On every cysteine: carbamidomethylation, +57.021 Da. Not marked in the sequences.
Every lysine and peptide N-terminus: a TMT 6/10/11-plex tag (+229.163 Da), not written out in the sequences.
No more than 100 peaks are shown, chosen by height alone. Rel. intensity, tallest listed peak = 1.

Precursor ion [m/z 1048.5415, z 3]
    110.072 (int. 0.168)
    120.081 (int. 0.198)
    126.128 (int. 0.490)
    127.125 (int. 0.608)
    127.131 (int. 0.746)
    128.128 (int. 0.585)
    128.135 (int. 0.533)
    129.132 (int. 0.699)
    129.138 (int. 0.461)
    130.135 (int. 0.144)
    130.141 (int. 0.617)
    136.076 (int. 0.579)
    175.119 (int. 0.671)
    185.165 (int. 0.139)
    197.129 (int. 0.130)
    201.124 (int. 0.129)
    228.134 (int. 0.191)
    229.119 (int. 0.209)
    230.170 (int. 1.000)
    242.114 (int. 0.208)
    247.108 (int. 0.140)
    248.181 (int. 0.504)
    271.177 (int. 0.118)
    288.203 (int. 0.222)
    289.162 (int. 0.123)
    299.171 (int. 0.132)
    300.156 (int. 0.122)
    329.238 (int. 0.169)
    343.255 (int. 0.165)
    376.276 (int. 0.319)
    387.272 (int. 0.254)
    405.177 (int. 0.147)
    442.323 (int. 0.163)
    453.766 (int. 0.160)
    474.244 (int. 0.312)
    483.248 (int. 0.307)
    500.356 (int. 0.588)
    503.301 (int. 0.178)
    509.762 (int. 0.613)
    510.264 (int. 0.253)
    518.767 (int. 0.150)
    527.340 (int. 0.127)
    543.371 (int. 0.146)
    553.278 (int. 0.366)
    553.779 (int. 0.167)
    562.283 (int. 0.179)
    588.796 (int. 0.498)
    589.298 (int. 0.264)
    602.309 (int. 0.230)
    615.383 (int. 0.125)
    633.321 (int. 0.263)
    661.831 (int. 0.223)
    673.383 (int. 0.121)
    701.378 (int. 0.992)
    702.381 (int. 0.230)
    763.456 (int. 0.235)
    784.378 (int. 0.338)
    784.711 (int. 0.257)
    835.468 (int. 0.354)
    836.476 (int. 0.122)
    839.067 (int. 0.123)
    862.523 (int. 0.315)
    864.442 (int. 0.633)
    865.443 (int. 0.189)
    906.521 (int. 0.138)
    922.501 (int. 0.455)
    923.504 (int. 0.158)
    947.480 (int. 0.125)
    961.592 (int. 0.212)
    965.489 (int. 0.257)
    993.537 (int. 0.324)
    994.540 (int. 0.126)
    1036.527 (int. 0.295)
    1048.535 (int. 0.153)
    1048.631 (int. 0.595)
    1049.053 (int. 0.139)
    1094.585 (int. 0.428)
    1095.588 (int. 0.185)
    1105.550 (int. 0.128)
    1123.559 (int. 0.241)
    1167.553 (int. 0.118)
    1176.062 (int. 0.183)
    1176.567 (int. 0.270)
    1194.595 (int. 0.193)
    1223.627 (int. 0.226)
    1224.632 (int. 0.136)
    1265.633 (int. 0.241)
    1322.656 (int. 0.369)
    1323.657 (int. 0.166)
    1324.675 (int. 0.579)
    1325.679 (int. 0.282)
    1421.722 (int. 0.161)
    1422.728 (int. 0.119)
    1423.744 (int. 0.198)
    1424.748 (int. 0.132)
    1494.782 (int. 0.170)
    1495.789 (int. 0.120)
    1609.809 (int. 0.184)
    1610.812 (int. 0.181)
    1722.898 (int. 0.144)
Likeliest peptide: SNNGVYTASAAGVIDAVTETASGYDIVIR
Est. probability: 99%
PTMs: only the fixed ones; Elemental formula: C133[13C]4H220N35[15N]O48; Calculated monoisotopic mass: 3142.5985 Da; Explained intensity: 66%; Bond coverage: 24 of 28; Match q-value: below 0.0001; Source protein: Cytochrome f (petA, Q31NV8); Protein positions: 207-235; Taxon: Synechococcus elongatus; Order not fixed by the main ion series: S1-G4, G23-Y24
Peak labels: 126.13 -> reporter ion | 127.13 -> reporter ion | 127.13 -> reporter ion | 128.13 -> reporter ion | 128.14 -> reporter ion | 129.13 -> reporter ion | 129.14 -> reporter ion | 130.14 -> reporter ion | 130.14 -> reporter ion | 136.08 -> imm Y | 175.12 -> y_1 | 201.12 -> VT internal | 228.13 -> AGV internal | 229.12 -> ID internal | 230.17 -> whole tag | 271.18 -> y_2-NH3 | 288.20 -> y_2 | 299.17 -> AAGV internal | 300.16 -> IDA internal | 387.27 -> y_3 | 500.36 -> y_4 | 602.31 -> b_4 | 615.38 -> y_5 | 673.38 -> a_5 | 701.38 -> b_5 | 702.38 -> b_5 M+1 | 835.47 -> y_7 | 836.48 -> y_7 M+1 | 864.44 -> b_6 | 865.44 -> b_6 M+1 | 922.50 -> y_8 | 923.50 -> y_8 M+1 | 947.48 -> b_7-H2O | 965.49 -> b_7 | 993.54 -> y_9 | 994.54 -> y_9 M+1 | 1036.53 -> b_8 | 1048.54 -> precursor³⁺ | 1094.59 -> y_10 | 1095.59 -> y_10 M+1 | 1105.55 -> b_9-H2O | 1123.56 -> b_9 | 1194.60 -> b_10 | 1223.63 -> y_11 | 1224.63 -> y_11 M+1 | 1265.63 -> b_11 | 1322.66 -> b_12 | 1323.66 -> b_12 M+1 | 1324.68 -> y_12 | 1325.68 -> y_12 M+1 | 1421.72 -> b_13 | 1422.73 -> b_13 M+1 | 1423.74 -> y_13 | 1424.75 -> y_13 M+1 | 1494.78 -> y_14 | 1495.79 -> y_14 M+1 | 1609.81 -> y_15 | 1610.81 -> y_15 M+1 | 1722.90 -> y_16

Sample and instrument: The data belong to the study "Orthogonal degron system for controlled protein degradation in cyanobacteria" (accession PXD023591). organism=Synechococcus elongatus PCC 7942 = FACHB-805. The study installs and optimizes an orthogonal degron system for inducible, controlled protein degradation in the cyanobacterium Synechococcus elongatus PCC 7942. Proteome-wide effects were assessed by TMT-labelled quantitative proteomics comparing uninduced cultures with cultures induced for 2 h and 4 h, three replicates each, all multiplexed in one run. Recorded for this sample: strain: PCC 7942; method: TMT labelling, nanoLC-MS/MS Q Exactive HF-X, HCD DDA; mixed conditions: uninduced, 2 h induced, 4 h induced degron system (3 replicates each). The proteins had been digested by trypsin.